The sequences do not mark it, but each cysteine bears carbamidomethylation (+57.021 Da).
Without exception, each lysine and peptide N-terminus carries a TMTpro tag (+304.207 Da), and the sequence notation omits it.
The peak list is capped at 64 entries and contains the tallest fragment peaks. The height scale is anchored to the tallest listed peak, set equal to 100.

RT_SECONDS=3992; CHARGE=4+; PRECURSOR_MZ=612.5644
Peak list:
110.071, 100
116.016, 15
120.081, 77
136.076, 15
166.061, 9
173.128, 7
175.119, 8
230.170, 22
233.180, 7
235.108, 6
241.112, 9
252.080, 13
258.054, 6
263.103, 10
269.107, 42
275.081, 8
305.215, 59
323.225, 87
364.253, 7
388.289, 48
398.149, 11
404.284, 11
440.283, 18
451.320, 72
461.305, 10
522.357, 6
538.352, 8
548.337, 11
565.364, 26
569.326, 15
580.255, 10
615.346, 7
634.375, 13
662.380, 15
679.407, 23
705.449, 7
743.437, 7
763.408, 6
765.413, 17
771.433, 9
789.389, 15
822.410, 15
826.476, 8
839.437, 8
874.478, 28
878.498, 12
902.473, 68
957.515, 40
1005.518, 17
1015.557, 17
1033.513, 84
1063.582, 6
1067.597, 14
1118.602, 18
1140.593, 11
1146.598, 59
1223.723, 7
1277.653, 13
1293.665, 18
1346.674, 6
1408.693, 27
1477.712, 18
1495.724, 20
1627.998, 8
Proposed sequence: MHESLMLFDSICNNK (confidence 99%)
Modifications: only the fixed ones
Formula: C93[13C]14H173N23[15N]4O31S3
Explained intensity: 58%
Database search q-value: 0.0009
Neutral mass: 2446.228 Da
Residues the ladder does not order: M1-S4
Assigned peaks: 110.071 -> imm. H | 1033.513 -> b_6 | 120.081 -> imm. F | 451.320 -> y_1 | 902.473 -> b_5 | 1146.598 -> b_7 | 305.215 -> tag ion | 874.478 -> a_5 | 1408.693 -> b_9 | 565.364 -> y_2 | 679.407 -> y_3 | 1495.724 -> b_10 | 1477.712 -> b_10-H2O | 1118.602 -> a_7 | 1293.665 -> b_8 | 1005.518 -> a_6 | 789.389 -> b_4 | 822.410 -> y_4-NH3 | 662.380 -> y_3-NH3 | 548.337 -> y_2-NH3 | 263.103 -> int. FD | 275.081 -> int. CN | 839.437 -> y_4 | 235.108 -> int. FD-CO

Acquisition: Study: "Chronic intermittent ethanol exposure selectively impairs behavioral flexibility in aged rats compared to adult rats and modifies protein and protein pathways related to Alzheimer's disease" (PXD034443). The specimen is from Rattus norvegicus. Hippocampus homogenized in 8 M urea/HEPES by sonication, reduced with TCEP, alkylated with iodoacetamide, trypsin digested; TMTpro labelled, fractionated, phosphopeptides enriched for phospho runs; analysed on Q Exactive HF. Sample details: material: hippocampus; time: young adult (8 weeks old at start); tmt mix: ethanol gavage and water gavage rats; fraction: 11. Protease: trypsin. Instrument used: Q Exactive HF.